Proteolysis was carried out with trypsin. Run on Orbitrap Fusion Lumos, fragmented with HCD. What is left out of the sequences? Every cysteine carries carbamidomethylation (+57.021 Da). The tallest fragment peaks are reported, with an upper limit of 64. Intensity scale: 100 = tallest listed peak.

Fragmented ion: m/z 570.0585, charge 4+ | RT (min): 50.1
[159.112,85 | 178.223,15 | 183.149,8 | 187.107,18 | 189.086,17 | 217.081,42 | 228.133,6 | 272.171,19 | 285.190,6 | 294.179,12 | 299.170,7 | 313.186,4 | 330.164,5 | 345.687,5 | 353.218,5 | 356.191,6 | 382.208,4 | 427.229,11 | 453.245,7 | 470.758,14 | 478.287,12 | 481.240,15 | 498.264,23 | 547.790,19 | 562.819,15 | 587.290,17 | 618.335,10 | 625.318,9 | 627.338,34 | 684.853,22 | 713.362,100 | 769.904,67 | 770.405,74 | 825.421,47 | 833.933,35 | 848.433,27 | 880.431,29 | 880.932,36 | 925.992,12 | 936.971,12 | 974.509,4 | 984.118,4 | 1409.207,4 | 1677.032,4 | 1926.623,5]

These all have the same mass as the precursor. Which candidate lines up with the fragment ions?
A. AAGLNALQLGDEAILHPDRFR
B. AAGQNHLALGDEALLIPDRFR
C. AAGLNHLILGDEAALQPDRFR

AAGLNALQLGDEAILHPDRFR, listed as A.

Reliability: 99%
Annotated peaks:
mz,ion
228.133,int(LN)
285.190,a4
299.170,int(LNA)
313.186,b4
345.687,y5^2
356.191,int(AGLN)
427.229,b5
470.758,y7^2
478.287,y3
481.240,b6-NH3
498.264,b6
562.819,y9^2
618.335,y10-H2O^2
627.338,y10^2
684.853,y11^2
713.362,y12^2
769.904,y13^2
770.405,y13^2+i
825.421,y14-NH3^2
833.933,y14^2
925.992,y16^2
974.509,y17-NH3^2